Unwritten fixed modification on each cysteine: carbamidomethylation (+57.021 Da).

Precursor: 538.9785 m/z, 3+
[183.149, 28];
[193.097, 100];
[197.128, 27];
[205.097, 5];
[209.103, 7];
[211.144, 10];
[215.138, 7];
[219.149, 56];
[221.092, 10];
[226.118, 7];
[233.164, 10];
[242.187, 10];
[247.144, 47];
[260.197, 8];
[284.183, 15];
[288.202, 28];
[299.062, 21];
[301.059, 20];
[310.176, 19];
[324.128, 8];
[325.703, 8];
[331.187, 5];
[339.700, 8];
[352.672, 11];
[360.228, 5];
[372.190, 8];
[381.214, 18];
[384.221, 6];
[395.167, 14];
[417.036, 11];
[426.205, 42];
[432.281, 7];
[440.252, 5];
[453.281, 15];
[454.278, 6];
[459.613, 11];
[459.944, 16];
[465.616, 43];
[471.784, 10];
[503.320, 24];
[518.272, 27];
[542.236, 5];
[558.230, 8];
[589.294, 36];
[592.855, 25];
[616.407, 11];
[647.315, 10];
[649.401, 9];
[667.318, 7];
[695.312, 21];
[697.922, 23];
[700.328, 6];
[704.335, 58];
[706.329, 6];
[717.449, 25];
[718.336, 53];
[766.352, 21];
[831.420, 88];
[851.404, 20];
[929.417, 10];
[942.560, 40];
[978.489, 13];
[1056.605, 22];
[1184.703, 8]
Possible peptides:
* GYPIKNPQTIATAIK [very strong, 99%]
Mods: none
Monoisotopic mass: 1613.9141 Da
Share of listed intensity explained: 31%
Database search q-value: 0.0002
Protein: Threonine synthase (thrC2, O66740)
Residues: 230-244
Protein's organism: Aquifex aeolicus
Measured neutral mass: 1613.914 Da
Residues the ladder does not order: G1-Y2, P7-Q8, T12-A13, I14-K15
Ions assigned:
m/z 193.097: a2
m/z 465.616: y13+++
m/z 942.560: y9
m/z 717.449: y7
m/z 592.855: y11++
m/z 503.320: y5
m/z 697.922: y13++
m/z 1056.605: y10
m/z 453.281: internal PIKN
m/z 616.407: y6
m/z 471.784: y9++
m/z 221.092: b2
m/z 242.187: y2-H2O
m/z 649.401: y12++
m/z 260.197: y2
m/z 1184.703: y11
m/z 432.281: y4
m/z 440.252: internal PQTI
Likely also present: VFIEGEDLR (2+, m/z 539.28): b2 247.144, y2 288.202, b3 360.228, y5 589.294, y6 718.336, y7 831.420, y8 978.489

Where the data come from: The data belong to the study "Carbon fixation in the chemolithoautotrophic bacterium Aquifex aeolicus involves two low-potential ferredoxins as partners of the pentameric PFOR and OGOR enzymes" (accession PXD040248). Organism of origin: Aquifex aeolicus. The sample: strain: VF5; material: cells; medium: SME mineral medium with H2/CO2 and thiosulfate; time: late exponential phase; extract: soluble fraction. Protein cleavage by trypsin. Measured on Q Exactive (HCD).